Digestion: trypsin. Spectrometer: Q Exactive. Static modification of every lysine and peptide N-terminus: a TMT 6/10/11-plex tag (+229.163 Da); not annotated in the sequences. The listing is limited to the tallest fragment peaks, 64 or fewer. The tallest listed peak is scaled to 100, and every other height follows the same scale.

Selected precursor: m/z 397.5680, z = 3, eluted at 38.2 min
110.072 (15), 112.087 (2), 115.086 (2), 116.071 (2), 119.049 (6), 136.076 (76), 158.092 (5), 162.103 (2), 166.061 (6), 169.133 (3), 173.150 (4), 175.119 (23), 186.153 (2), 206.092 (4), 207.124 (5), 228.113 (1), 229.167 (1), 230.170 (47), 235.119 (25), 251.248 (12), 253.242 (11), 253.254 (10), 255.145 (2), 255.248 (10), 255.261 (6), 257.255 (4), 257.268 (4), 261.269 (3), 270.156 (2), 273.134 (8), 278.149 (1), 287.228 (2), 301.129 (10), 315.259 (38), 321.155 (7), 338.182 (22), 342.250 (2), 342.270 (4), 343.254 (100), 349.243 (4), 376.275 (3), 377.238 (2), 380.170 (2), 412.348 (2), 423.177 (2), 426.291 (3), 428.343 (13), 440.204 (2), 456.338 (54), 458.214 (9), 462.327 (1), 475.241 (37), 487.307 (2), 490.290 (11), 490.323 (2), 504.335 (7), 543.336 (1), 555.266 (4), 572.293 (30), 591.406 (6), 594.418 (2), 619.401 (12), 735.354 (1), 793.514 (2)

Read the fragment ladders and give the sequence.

Precursor neutral mass is 1189.682 Da (m/z 397.5680, charge state 3+).

y ladder, read from the C-terminal end, beginning with water plus a proton (19.018):
y1 175.119: +156.101 = R
y2 338.182: +163.063 = Y
y3 475.241: +137.059 = H
y4 572.293: +97.052 = P
y5 735.354: +163.061 = Y
Interval from the last y ion to the full peptide (MH+): 455.34 = a gap consistent with L/I + L/I, after taking off the terminal +229.16

b series, N-terminal residue first, counted from a proton (1.007):
b1 343.254: +342.247 = L/I with the terminal +229.16
b2 456.338: +113.084 = L/I
b3 619.401: +163.063 = Y

Peptide match LLYPHYR; calc. mass 1189.681 Da. These steps cannot tell L from I.

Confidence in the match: high, 99%
Explained peaks:
175.119 y1
338.182 y2
475.241 y3
572.293 y4
735.354 y5
343.254 b1
456.338 b2
619.401 b3
158.092 y1-NH3
321.155 y2-NH3
458.214 y3-NH3
555.266 y4-NH3
315.259 a1
428.343 a2
591.406 a3
207.124 int PH-CO
235.119 int PH
273.134 int HY-CO
301.129 int HY
110.072 imm. H
112.087 imm. R-NH3
136.076 imm. Y
230.170 cleaved tag